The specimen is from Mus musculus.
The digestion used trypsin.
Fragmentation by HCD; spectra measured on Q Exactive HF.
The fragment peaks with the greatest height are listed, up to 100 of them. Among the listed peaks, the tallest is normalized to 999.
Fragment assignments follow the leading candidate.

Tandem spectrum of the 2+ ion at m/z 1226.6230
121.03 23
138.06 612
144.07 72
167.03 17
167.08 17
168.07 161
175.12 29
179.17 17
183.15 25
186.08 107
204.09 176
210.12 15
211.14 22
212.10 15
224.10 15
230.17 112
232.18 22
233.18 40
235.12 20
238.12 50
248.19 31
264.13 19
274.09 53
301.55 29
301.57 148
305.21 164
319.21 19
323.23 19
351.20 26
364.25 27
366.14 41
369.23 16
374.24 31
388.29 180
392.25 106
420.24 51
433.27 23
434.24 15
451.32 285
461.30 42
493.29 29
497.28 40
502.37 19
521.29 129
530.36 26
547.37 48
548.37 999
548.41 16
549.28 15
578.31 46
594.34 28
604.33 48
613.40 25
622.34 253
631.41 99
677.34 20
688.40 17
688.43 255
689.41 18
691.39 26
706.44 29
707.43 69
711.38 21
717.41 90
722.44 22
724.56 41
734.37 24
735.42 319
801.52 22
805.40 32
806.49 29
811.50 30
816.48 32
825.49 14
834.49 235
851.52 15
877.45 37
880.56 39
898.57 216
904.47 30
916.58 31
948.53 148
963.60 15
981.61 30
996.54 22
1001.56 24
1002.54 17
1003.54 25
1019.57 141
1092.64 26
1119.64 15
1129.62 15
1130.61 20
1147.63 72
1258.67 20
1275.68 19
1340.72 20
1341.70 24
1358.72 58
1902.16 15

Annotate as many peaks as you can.
548.37 y2; 735.42 b4; 451.32 y1; 688.43 y4-H3PO4; 622.34 b3; 834.49 b5; 898.57 y6-H3PO4; 305.21 tag ion; 948.53 b6; 1019.57 b7; 521.29 b2; 392.25 b1; 631.41 y3-H3PO4; 717.41 b4-H2O; 1147.63 b8; 707.43 a4; 1358.72 b10-H3PO4; 604.33 b3-H2O; 816.48 b5-H2O; 806.49 a5; 493.29 a2; 594.34 a3; 364.25 a1; 530.36 y2-H2O; 183.15 internal PL-CO; 1001.56 b7-H2O; 211.14 internal PL; 801.52 y5-H3PO4; 996.54 y6; 711.38 y3-H2O; 1130.61 b8-NH3; 1258.67 b9-NH3; 1275.68 b9; 1002.54 b7-NH3; 1129.62 b8-H2O; 1119.64 a8

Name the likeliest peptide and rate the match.
(tmtpro)-SETLVNAQQT(ph)PLGT(ph)PK(tmtpro)
Est. probability: 99%

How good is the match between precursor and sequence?
Referenced to the computed m/z of 1226.6227, the error is +0.2 ppm.